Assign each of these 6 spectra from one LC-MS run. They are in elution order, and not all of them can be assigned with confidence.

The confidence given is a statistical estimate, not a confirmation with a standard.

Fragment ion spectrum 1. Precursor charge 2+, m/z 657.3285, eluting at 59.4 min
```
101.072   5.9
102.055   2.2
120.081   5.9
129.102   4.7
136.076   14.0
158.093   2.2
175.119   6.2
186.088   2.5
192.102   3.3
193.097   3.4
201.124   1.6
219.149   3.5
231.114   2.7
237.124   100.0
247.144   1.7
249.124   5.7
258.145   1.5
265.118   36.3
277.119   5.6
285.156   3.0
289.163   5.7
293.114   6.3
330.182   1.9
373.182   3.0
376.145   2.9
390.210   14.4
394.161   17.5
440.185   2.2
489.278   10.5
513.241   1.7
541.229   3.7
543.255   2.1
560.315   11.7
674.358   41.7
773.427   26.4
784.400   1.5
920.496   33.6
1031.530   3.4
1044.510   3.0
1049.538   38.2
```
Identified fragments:
175.119 → y1 +R
289.163 → y3 +GG
390.210 → y4 +T
489.278 → y5 +V
560.315 → y6 +A
674.358 → y7 +N
773.427 → y8 +V
920.496 → y9 +F
1049.538 → y10 +E
265.118 → b2 +TY
394.161 → b3 +E
541.229 → b4 +F
158.093 → y1-17
373.182 → y4-17
1031.530 → y10-18
237.124 → a2
186.088 → int. NA
201.124 → int. VT
219.149 → int. FV-28
247.144 → int. FV
249.124 → int. EF-28
258.145 → int. VTG
277.119 → int. EF
285.156 → int. VNA
293.114 → int. YE
440.185 → int. YEF
102.055 → imm(E)
120.081 → imm(F)
136.076 → imm(Y)
First choice: TYEFVNAVTGGR 99%
Mods: none; Calculated mass: 1312.6412 Da

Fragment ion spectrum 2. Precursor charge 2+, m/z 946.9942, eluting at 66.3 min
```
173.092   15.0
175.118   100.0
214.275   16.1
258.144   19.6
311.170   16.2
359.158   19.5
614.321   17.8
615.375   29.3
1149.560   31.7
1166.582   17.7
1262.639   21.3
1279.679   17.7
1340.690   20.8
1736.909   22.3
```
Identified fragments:
175.118 → y1 +R
615.375 → y5
1166.582 → y10
1279.679 → y11 +I
1736.909 → y16
258.144 → b3 +GVT
614.321 → b7
1149.560 → b12
1262.639 → y11-17
311.170 → b4-18
173.092 → int. TA
359.158 → int. TAAD
First choice: GVTAADVIATYSEGNLRR 90%
Mods: none; Calculated mass: 1891.9752 Da

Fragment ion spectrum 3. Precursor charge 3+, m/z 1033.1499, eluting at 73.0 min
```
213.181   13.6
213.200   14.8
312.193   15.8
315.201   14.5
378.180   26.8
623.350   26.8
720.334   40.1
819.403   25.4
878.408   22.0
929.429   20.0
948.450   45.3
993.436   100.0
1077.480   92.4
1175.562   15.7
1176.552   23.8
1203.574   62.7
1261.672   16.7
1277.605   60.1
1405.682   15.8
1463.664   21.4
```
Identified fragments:
378.180 → y3 +C(cam)AK
720.334 → y6 +DNL
819.403 → y7 +V
948.450 → y8 +E
1077.480 → y9 +E
1176.552 → y10 +V
1277.605 → y11 +T
1463.664 → y13 +DA
878.408 → b8
993.436 → b9 +D
1203.574 → b11 +PI
1405.682 → b13 +TT
929.429 → b9-64
312.193 → int. PIT
First choice: RSESGM(ox)ITDPITTTQDATVEEVDNLC(cam)AK 90%
Mods: oxidation on M6 and carbamidomethylation on C26; Calculated mass: 3096.4227 Da

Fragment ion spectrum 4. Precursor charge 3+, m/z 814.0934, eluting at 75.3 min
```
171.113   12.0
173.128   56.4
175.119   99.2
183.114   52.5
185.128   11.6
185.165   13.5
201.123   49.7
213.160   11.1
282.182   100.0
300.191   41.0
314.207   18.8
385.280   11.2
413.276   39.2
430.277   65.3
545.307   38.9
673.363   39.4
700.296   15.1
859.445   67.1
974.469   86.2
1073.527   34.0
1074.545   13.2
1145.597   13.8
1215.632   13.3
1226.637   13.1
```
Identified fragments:
175.119 → y1 +R
430.277 → y4 +AAI
545.307 → y5 +D
673.363 → y6 +Q
859.445 → y7 +W
974.469 → y8 +D
201.123 → b2 +VT
300.191 → b3 +V
413.276 → b4 +L
183.114 → b2-18
282.182 → b3-18
173.128 → a2
385.280 → a4
171.113 → int. AV
185.128 → int. LA
185.165 → int. VL-28
213.160 → int. VL
314.207 → int. TVL
First choice: VTVLLAADRNGDAAVDWQDAAIR 99%
Mods: none; Calculated mass: 2439.2506 Da

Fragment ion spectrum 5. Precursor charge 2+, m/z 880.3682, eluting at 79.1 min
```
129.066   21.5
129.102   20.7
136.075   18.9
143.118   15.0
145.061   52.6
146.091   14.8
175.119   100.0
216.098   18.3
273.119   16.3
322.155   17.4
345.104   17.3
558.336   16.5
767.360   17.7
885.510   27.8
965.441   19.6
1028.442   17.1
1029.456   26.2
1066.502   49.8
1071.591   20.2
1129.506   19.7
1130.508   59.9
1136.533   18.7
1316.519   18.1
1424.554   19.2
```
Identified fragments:
175.119 → y1 +R
322.155 → y2 +M(ox)
1129.506 → y9
145.061 → b2 +SG
216.098 → b3 +A
273.119 → b4 +G
1136.533 → y10-64
345.104 → int. GGDD
First choice: SGAGGDDATDFAEMLM(ox)R 65%; else SGAGGDDATDFAEM(ox)LMR 25%

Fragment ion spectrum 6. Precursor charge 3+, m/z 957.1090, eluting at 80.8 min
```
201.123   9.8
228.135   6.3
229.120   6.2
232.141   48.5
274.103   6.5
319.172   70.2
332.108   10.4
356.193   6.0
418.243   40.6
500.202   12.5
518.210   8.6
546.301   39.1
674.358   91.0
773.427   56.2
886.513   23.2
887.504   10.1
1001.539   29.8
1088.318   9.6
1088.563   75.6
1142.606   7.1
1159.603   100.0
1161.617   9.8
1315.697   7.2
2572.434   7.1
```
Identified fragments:
232.141 → y2 +GR
319.172 → y3 +S
418.243 → y4 +V
546.301 → y5 +Q
674.358 → y6 +Q
773.427 → y7 +V
886.513 → y8 +L
1001.539 → y9 +D
1088.563 → y10 +S
1159.603 → y11 +A
1315.697 → y13 +GV
518.210 → b5
500.202 → b5-18
201.123 → int. DL-28
228.135 → int. VQ
229.120 → int. DL
274.103 → int. ASD
332.108 → int. SDE
356.193 → int. VQQ
First choice: SVSDELGSM(ox)ATNSDGSGVASDLVQQVSGR 90%
Mods: oxidation on M9; Calculated mass: 2868.3043 Da

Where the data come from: Taxonomy: Microbacterium sp. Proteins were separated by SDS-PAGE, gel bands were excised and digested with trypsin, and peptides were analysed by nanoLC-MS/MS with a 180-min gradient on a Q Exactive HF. The sample: strain: HG3. Cleaved with trypsin. Measurements were performed with Q Exactive HF as the instrument.